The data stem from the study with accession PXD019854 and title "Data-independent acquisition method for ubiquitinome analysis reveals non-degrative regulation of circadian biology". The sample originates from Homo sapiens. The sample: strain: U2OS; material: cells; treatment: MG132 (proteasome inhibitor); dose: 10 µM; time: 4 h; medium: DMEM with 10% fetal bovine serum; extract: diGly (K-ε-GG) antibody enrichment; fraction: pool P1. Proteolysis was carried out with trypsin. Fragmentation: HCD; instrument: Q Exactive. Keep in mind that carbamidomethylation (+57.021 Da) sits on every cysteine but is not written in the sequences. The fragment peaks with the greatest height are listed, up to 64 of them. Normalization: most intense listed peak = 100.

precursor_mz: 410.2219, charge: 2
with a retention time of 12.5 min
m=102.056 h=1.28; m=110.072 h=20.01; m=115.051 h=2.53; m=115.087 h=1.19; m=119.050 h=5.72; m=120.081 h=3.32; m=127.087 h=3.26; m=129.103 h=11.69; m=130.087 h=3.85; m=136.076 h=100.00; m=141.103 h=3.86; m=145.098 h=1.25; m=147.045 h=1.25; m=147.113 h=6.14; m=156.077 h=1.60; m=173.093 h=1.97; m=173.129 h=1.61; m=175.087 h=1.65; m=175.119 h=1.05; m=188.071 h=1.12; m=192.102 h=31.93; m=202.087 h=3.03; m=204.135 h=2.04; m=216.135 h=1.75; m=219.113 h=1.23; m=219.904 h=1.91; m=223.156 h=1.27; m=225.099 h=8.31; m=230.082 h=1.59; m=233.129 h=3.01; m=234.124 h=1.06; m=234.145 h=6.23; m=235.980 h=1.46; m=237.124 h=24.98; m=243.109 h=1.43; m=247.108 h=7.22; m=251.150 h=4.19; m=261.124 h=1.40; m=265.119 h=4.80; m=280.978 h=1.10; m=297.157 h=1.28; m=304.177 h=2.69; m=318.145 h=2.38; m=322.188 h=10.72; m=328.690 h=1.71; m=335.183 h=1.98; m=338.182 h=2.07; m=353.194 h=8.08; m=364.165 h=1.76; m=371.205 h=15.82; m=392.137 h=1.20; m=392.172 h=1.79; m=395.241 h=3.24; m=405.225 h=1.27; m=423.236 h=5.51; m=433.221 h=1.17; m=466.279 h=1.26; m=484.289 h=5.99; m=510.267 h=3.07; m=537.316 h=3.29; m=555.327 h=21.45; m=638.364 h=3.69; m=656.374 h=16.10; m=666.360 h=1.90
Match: YTALHSK, secure
Calculated mass: 818.4287 Da
Mass error: +0.7 ppm
Intensity explained: 75%
Bonds covered: 6 of 6
Protein match: Microtubule-actin cross-linking factor 1, isoforms 1/2/3/4/5 (MACF1, Q9UPN3)
Taxon: Homo sapiens
Residues whose order the peaks leave open: none
What each peak is: {"y1": 147.113, "y2": 234.145, "y3": 371.205, "y4": 484.289, "y5": 555.327, "y6": 656.374, "y6^2+": 328.690, "b2": 265.119, "y1-18": 129.103, "y1-17": 130.087, "y2-18": 216.135, "y3-18": 353.194, "y4-18": 466.279, "y5-18": 537.316, "y6-18": 638.364, "b2-18": 247.108, "b3-18": 318.145, "a2": 237.124, "internal-TA-28": 145.098, "internal-TA": 173.093, "internal-LH-28": 223.156, "internal-HS": 225.099, "internal-LH": 251.150, "internal-ALH": 322.188, "internal-LHS": 338.182, "internal-TALH": 423.236, "imm(H)": 110.072, "imm(Y)": 136.076}